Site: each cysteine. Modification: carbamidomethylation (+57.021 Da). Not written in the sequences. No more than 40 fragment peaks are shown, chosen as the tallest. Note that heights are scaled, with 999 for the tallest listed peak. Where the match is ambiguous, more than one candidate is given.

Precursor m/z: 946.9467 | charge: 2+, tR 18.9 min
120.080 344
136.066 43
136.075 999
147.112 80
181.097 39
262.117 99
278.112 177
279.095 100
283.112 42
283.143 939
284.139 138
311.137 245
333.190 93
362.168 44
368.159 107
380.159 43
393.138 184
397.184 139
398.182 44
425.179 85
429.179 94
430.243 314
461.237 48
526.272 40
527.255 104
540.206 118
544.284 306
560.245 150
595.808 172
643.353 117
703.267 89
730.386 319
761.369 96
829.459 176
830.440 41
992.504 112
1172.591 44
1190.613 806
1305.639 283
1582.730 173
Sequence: YFGGYDPTYVSVNPWK, secure
Modified residues: none
Theoretical neutral mass: 1891.8781 Da
Precursor mass error: +0.4 ppm
Share of listed intensity explained: 87%
Cleavages seen: 12 of 15
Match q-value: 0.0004
Protein: IPT/TIG domain-containing protein (DDB_G0281967, Q54T73)
Position in protein: 435-450
Order not shown by the fragments: Y1-F2, P7-Y9
Annotation: imm. F 120.080; imm. Y 136.075; y1+ 147.112; int(FGG) 262.117; int(GGY) 278.112; int(YD) 279.095; a2+ 283.143; int(PW) 284.139; b2+ 311.137; y2+ 333.190; int(PTY) 362.168; b3+ 368.159; int(GGYD) 393.138; a4+ 397.184; int(NPW) 398.182; b4+ 425.179; y3+ 430.243; int(PTYV) 461.237; y4-H2O+ 526.272; y4-NH3+ 527.255; y4+ 544.284; y10++ 595.808; y5+ 643.353; b6+ 703.267; y6+ 730.386; y7+ 829.459; y10+ 1190.613; y11+ 1305.639

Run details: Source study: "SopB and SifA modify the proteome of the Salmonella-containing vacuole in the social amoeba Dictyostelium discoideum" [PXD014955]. Organisms in this study: Dictyostelium discoideum and Salmonella enterica subsp. enterica serovar Typhimurium str. 14028S. Sample details: fraction: gel slice 3. Peptides were generated by digestion with trypsin. Setup: Q Exactive, HCD.